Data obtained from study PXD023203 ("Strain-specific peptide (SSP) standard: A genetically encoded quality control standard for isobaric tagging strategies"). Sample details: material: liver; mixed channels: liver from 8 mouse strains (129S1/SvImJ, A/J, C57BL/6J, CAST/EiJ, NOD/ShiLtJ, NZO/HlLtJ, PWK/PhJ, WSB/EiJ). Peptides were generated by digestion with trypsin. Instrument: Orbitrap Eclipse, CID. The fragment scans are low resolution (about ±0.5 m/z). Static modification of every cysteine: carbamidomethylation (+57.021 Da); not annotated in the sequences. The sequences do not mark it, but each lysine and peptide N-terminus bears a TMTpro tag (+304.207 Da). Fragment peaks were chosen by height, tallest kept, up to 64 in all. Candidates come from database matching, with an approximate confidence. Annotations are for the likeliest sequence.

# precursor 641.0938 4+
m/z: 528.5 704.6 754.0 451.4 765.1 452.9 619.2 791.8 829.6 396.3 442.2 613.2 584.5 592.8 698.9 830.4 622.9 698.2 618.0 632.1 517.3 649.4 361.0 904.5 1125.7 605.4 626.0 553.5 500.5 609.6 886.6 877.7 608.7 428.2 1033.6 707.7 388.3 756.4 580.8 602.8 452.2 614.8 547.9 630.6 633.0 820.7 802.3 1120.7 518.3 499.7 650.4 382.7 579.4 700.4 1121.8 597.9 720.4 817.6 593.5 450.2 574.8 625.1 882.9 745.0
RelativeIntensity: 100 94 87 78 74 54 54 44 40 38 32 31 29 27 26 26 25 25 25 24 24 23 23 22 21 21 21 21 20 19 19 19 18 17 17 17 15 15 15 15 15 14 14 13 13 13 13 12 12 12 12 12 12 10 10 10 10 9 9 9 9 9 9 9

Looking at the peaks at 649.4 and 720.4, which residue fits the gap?
Spacing 71.0 -> alanine (A), residue mass 71.0.

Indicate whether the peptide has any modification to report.
Negative.

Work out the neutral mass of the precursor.
Take the m/z, subtract 1.00728, multiply what remains by 4, and you get 2560.346 Da.

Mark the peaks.
  451.4 y1 +K
  528.5 y4++ +GDK
  707.7 y7++ +DNE
  765.1 y8++ +D
  829.6 y9++ +E
  649.4 b4
  720.4 b5 +A
  904.5 b7 +AL
  1033.6 b8 +E
  517.3 b8++
  574.8 b9++ +D
  754.0 b12++ +DNE
  452.2 y1 isotope
  650.4 b4 isotope

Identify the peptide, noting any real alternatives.
GDTAAALEDDNEGDKK, probability 0.99

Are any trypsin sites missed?
Cleavage was missed after K15, for a total of 1.

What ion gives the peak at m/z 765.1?
The identity of the m/z 765.1 peak is y8++: the last 8 residues (DDNEGDKK), charge 2+.